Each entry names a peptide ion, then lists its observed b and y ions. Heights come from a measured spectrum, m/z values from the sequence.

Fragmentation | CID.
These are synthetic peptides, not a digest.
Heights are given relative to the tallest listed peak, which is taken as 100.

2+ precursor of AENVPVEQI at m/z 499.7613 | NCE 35
201.087 (rel. 2) <b(2)>
260.160 (rel. 6) <y(2)>
315.130 (rel. 4) <b(3)>
389.203 (rel. 2) <y(3)>
414.198 (rel. 85) <b(4)>
488.271 (rel. 4) <y(4)>
511.251 (rel. 1) <b(5)>
585.324 (rel. 100) <y(5)>
610.320 (rel. 2) <b(6)>
684.393 (rel. 2) <y(6)>
739.362 (rel. 7) <b(7)>
798.436 (rel. 1) <y(7)>
867.421 (rel. 6) <b(8)>

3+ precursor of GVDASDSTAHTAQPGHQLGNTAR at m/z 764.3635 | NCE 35
231.127 (rel. 1) <y(4)++>
246.156 (rel. 1) <y(2)>
272.124 (rel. 13) <b(3)>
316.180 (rel. 1) <y(6)++>
343.161 (rel. 7) <b(4)>
347.204 (rel. 2) <y(3)>
380.209 (rel. 1) <y(7)++>
430.193 (rel. 6) <b(5)>
448.738 (rel. 17) <y(8)++>
461.247 (rel. 3) <y(4)>
471.202 (rel. 1) <b(10)++>
477.249 (rel. 4) <y(9)++>
518.268 (rel. 24) <y(5)>
521.725 (rel. 1) <b(11)++>
525.776 (rel. 90) <y(10)++>
545.220 (rel. 4) <b(6)>
557.244 (rel. 2) <b(12)++>
589.805 (rel. 6) <y(11)++>
621.273 (rel. 6) <b(13)++>
625.323 (rel. 11) <y(12)++>
631.352 (rel. 34) <y(6)>
632.252 (rel. 11) <b(7)>
675.847 (rel. 21) <y(13)++>
698.310 (rel. 8) <b(15)++>
733.300 (rel. 13) <b(8)>
759.411 (rel. 5) <y(7)>
766.840 (rel. 1) <b(16)++>
779.895 (rel. 24) <y(15)++>
804.337 (rel. 2) <b(9)>
830.419 (rel. 33) <y(16)++>
830.869 (rel. 33) <b(17)++>
873.935 (rel. 65) <y(17)++>
887.411 (rel. 14) <b(18)++>
896.470 (rel. 5) <y(8)>
915.922 (rel. 4) <b(19)++>
931.449 (rel. 64) <y(18)++>
941.396 (rel. 11) <b(10)>
953.491 (rel. 4) <y(9)>
972.943 (rel. 4) <b(20)++>
974.965 (rel. 100) <y(19)++>
1010.483 (rel. 32) <y(20)++>
1023.467 (rel. 2) <b(21)++>
1042.444 (rel. 9) <b(11)>
1050.544 (rel. 47) <y(10)>
1058.986 (rel. 23) <b(22)++>
1067.997 (rel. 86) <y(21)++>
1113.481 (rel. 8) <b(12)>
1117.531 (rel. 1) <y(22)++>
1178.603 (rel. 5) <y(11)>
1241.539 (rel. 36) <b(13)>
1249.640 (rel. 5) <y(12)>
1350.687 (rel. 2) <y(13)>
1395.614 (rel. 4) <b(15)>
1487.746 (rel. 1) <y(14)>
1532.672 (rel. 1) <b(16)>

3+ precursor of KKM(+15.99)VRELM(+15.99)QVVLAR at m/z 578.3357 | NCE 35
175.119 (rel. 1) <y(1)>
180.124 (rel. 1) <y(3)++>
202.620 (rel. 1) <b(3)++>
229.658 (rel. 1) <y(4)++>
246.156 (rel. 1) <y(2)>
252.154 (rel. 1) <b(4)++>
257.197 (rel. 1) <b(2)>
279.192 (rel. 1) <y(5)++>
330.205 (rel. 1) <b(5)++>
343.221 (rel. 1) <y(6)++>
359.240 (rel. 2) <y(3)>
394.726 (rel. 1) <b(6)++>
404.233 (rel. 1) <b(3)>
416.739 (rel. 1) <y(7)++>
451.268 (rel. 1) <b(7)++>
458.309 (rel. 6) <y(4)>
473.281 (rel. 1) <y(8)++>
503.301 (rel. 1) <b(4)>
524.786 (rel. 3) <b(8)++>
557.377 (rel. 100) <y(5)>
615.853 (rel. 2) <y(10)++>
638.349 (rel. 2) <b(10)++>
659.402 (rel. 1) <b(5)>
665.387 (rel. 7) <y(11)++>
685.436 (rel. 2) <y(6)>
738.905 (rel. 31) <y(12)++>
744.425 (rel. 3) <b(12)++>
779.944 (rel. 1) <b(13)++>
788.445 (rel. 1) <b(6)>
802.952 (rel. 44) <y(13)++>
832.471 (rel. 1) <y(7)>
901.529 (rel. 1) <b(7)>
945.555 (rel. 1) <y(8)>
1048.564 (rel. 1) <b(8)>
1074.598 (rel. 1) <y(9)>
1275.691 (rel. 1) <b(10)>

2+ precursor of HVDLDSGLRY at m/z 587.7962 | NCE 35
182.081 (rel. 1) <y(1)>
237.135 (rel. 34) <b(2)>
298.164 (rel. 1) <y(5)++>
334.156 (rel. 9) <b(6)++>
338.182 (rel. 2) <y(2)>
352.162 (rel. 8) <b(3)>
412.219 (rel. 1) <y(7)++>
419.209 (rel. 1) <b(8)++>
451.266 (rel. 1) <y(3)>
465.246 (rel. 7) <b(4)>
497.259 (rel. 16) <b(9)++>
508.288 (rel. 4) <y(4)>
519.267 (rel. 1) <y(9)++>
580.273 (rel. 15) <b(5)>
595.320 (rel. 42) <y(5)>
667.305 (rel. 1) <b(6)>
710.347 (rel. 14) <y(6)>
724.326 (rel. 1) <b(7)>
823.431 (rel. 20) <y(7)>
837.410 (rel. 2) <b(8)>
938.458 (rel. 100) <y(8)>
993.511 (rel. 1) <b(9)>
1037.526 (rel. 23) <y(9)>

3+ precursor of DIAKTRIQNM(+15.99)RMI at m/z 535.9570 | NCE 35
210.125 (rel. 1) <y(3)++>
229.118 (rel. 11) <b(2)>
263.142 (rel. 1) <y(2)>
265.153 (rel. 1) <b(5)++>
300.155 (rel. 3) <b(3)>
343.203 (rel. 3) <b(6)++>
399.745 (rel. 1) <b(7)++>
419.243 (rel. 1) <y(3)>
428.250 (rel. 1) <b(4)>
461.236 (rel. 5) <y(7)++>
463.775 (rel. 2) <b(8)++>
520.796 (rel. 8) <b(9)++>
529.298 (rel. 4) <b(5)>
539.286 (rel. 1) <y(8)++>
566.279 (rel. 1) <y(4)>
589.810 (rel. 55) <y(9)++>
594.314 (rel. 1) <b(10)++>
653.858 (rel. 53) <y(10)++>
672.364 (rel. 2) <b(11)++>
680.322 (rel. 10) <y(5)>
685.399 (rel. 1) <b(6)>
689.376 (rel. 100) <y(11)++>
737.885 (rel. 2) <b(12)++>
798.483 (rel. 1) <b(7)>
808.380 (rel. 1) <y(6)>
921.464 (rel. 1) <y(7)>
926.542 (rel. 1) <b(8)>
1040.585 (rel. 1) <b(9)>
1178.613 (rel. 1) <y(9)>

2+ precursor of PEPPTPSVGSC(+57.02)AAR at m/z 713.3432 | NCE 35
227.103 (rel. 1) <b(2)>
246.156 (rel. 1) <y(2)>
317.193 (rel. 1) <y(3)>
324.155 (rel. 1) <b(3)>
421.208 (rel. 1) <b(4)>
452.719 (rel. 1) <y(9)++>
477.224 (rel. 1) <y(4)>
503.243 (rel. 1) <y(10)++>
522.256 (rel. 1) <b(5)>
551.769 (rel. 1) <y(11)++>
564.256 (rel. 1) <y(5)>
600.296 (rel. 100) <y(12)++>
619.309 (rel. 1) <b(6)>
621.277 (rel. 1) <y(6)>
664.817 (rel. 1) <y(13)++>
706.341 (rel. 1) <b(7)>
720.346 (rel. 1) <y(7)>
805.409 (rel. 1) <b(8)>
807.378 (rel. 1) <y(8)>
862.430 (rel. 1) <b(9)>
904.431 (rel. 3) <y(9)>
949.463 (rel. 1) <b(10)>
1005.478 (rel. 1) <y(10)>
1102.531 (rel. 2) <y(11)>
1109.493 (rel. 1) <b(11)>
1180.530 (rel. 1) <b(12)>
1199.584 (rel. 2) <y(12)>
1251.567 (rel. 1) <b(13)>

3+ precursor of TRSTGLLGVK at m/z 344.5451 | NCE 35
147.113 (rel. 11) <y(1)>
152.105 (rel. 1) <y(3)++>
173.098 (rel. 6) <b(3)++>
208.647 (rel. 45) <y(4)++>
223.622 (rel. 5) <b(4)++>
246.181 (rel. 5) <y(2)>
252.132 (rel. 3) <b(5)++>
258.156 (rel. 6) <b(2)>
265.189 (rel. 7) <y(5)++>
293.700 (rel. 9) <y(6)++>
303.203 (rel. 100) <y(3)>
308.674 (rel. 54) <b(6)++>
344.224 (rel. 1) <y(7)++>
345.188 (rel. 1) <b(3)>
365.216 (rel. 61) <b(7)++>
387.740 (rel. 3) <y(8)++>
393.727 (rel. 6) <b(8)++>
416.287 (rel. 77) <y(4)>
443.261 (rel. 6) <b(9)++>
446.236 (rel. 27) <b(4)>
465.790 (rel. 2) <y(9)++>
503.257 (rel. 19) <b(5)>
529.371 (rel. 4) <y(5)>
586.392 (rel. 9) <y(6)>
616.341 (rel. 29) <b(6)>
729.425 (rel. 1) <b(7)>
786.447 (rel. 1) <b(8)>
885.515 (rel. 1) <b(9)>

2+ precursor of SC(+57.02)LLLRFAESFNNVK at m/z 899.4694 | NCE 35
360.224 (rel. 5) <y(3)>
361.154 (rel. 8) <b(3)>
419.209 (rel. 11) <y(7)++>
454.727 (rel. 1) <y(8)++>
474.238 (rel. 11) <b(4)>
474.267 (rel. 11) <y(4)>
481.268 (rel. 1) <b(8)++>
528.261 (rel. 3) <y(9)++>
587.322 (rel. 4) <b(5)>
589.305 (rel. 4) <b(10)++>
606.312 (rel. 2) <y(10)++>
621.336 (rel. 6) <y(5)>
662.840 (rel. 3) <b(11)++>
662.854 (rel. 3) <y(11)++>
708.367 (rel. 40) <y(6)>
719.396 (rel. 15) <y(12)++>
719.861 (rel. 15) <b(12)++>
743.423 (rel. 24) <b(6)>
775.938 (rel. 7) <y(13)++>
776.882 (rel. 21) <b(13)++>
826.417 (rel. 31) <b(14)++>
837.410 (rel. 14) <y(7)>
890.492 (rel. 100) <b(7)>
908.447 (rel. 5) <y(8)>
961.529 (rel. 39) <b(8)>
1055.516 (rel. 13) <y(9)>
1090.571 (rel. 94) <b(9)>
1177.603 (rel. 22) <b(10)>
1211.617 (rel. 7) <y(10)>
1324.672 (rel. 31) <b(11)>
1324.701 (rel. 31) <y(11)>
1437.785 (rel. 3) <y(12)>
1438.715 (rel. 21) <b(12)>
1550.869 (rel. 1) <y(13)>
1552.758 (rel. 17) <b(13)>
1651.826 (rel. 16) <b(14)>

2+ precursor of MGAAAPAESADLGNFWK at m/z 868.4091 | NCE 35
260.106 (rel. 1) <b(3)>
331.143 (rel. 3) <b(4)>
333.192 (rel. 2) <y(2)>
402.181 (rel. 14) <b(5)>
475.740 (rel. 1) <y(8)++>
480.261 (rel. 2) <y(3)>
499.233 (rel. 1) <b(6)>
519.256 (rel. 1) <y(9)++>
570.270 (rel. 2) <b(7)>
594.303 (rel. 2) <y(4)>
619.296 (rel. 1) <y(11)++>
651.325 (rel. 6) <y(5)>
667.822 (rel. 8) <y(12)++>
699.313 (rel. 4) <b(8)>
703.341 (rel. 7) <y(13)++>
738.859 (rel. 4) <y(14)++>
764.409 (rel. 5) <y(6)>
774.378 (rel. 1) <y(15)++>
786.345 (rel. 2) <b(9)>
802.889 (rel. 1) <y(16)++>
857.382 (rel. 2) <b(10)>
879.436 (rel. 4) <y(7)>
950.473 (rel. 6) <y(8)>
972.409 (rel. 3) <b(11)>
1037.505 (rel. 10) <y(9)>
1085.493 (rel. 4) <b(12)>
1142.515 (rel. 1) <b(13)>
1166.548 (rel. 5) <y(10)>
1237.585 (rel. 3) <y(11)>
1256.558 (rel. 1) <b(14)>
1334.638 (rel. 100) <y(12)>
1403.626 (rel. 2) <b(15)>
1405.675 (rel. 9) <y(13)>
1476.712 (rel. 1) <y(14)>
1547.749 (rel. 1) <y(15)>
1589.705 (rel. 2) <b(16)>
1604.770 (rel. 1) <y(16)>

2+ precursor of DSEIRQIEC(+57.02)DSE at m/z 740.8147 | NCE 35
235.092 (rel. 5) <y(2)>
332.109 (rel. 9) <b(3)>
350.119 (rel. 6) <y(3)>
365.180 (rel. 1) <b(6)++>
421.722 (rel. 1) <b(7)++>
445.193 (rel. 4) <b(4)>
486.243 (rel. 1) <b(8)++>
510.150 (rel. 39) <y(4)>
566.259 (rel. 4) <b(9)++>
575.264 (rel. 1) <y(9)++>
601.294 (rel. 16) <b(5)>
623.772 (rel. 14) <b(10)++>
639.193 (rel. 39) <y(5)>
667.288 (rel. 100) <b(11)++>
683.301 (rel. 3) <y(11)++>
729.353 (rel. 8) <b(6)>
752.277 (rel. 4) <y(6)>
842.437 (rel. 80) <b(7)>
880.335 (rel. 9) <y(7)>
971.479 (rel. 78) <b(8)>
1036.436 (rel. 18) <y(8)>
1131.510 (rel. 26) <b(9)>
1149.521 (rel. 5) <y(9)>
1246.537 (rel. 21) <b(10)>
1278.563 (rel. 1) <y(10)>
1333.569 (rel. 5) <b(11)>